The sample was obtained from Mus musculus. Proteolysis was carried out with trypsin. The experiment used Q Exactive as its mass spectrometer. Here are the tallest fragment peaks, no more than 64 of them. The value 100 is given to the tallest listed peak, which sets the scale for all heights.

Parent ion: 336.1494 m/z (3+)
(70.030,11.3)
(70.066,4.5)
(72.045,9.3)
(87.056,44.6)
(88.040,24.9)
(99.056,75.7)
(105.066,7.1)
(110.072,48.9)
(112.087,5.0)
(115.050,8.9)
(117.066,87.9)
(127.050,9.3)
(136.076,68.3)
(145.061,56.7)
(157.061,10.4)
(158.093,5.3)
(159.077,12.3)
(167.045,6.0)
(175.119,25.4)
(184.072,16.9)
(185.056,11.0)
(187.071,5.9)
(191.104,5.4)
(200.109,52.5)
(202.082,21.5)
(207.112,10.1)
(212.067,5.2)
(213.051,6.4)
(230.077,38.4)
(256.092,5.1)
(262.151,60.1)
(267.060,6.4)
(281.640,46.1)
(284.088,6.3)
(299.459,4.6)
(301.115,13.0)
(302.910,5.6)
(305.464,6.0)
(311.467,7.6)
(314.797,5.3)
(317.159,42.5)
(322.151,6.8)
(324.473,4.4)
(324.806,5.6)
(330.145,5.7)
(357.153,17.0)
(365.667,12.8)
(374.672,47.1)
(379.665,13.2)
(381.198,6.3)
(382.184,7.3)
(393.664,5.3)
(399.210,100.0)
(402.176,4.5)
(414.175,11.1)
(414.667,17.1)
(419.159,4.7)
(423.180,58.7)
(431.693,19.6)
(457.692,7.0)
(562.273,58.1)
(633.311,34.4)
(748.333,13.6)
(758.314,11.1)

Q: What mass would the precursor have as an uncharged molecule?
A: 1005.426 Da, from (m/z − 1.00728) × 3.

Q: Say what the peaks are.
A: y3 = 399.210, a2 = 117.066, Y immonium = 136.076, y2 = 262.151, y7-NH3++ = 423.180, y4 = 562.273, b2 = 145.061, y3++ = 200.109, H immonium = 110.072, y6++ = 374.672, y4++ = 281.640, N immonium = 87.056, y5++ = 317.159, int. ND = 230.077, y5 = 633.311, y1 = 175.119, D immonium = 88.040, int. SN = 202.082, y7++ = 431.693, int. SN-H2O = 184.072, y6 = 748.333, int. NDA = 301.115, y6-H2O++ = 365.667, int. DA-CO = 159.077, b2-H2O = 127.050, y3-NH3 = 382.184, y3-H2O = 381.198, int. DA = 187.071, parent-H2O+++ = 330.145, y3-H2O++ = 191.104, y1-NH3 = 158.093, R-NH3 immonium = 112.087

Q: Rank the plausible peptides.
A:
- GSNDAYHSR [almost certain]

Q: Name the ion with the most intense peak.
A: m/z 399.210 corresponds to y3, i.e. the last 3 residues (HSR), charge 1+.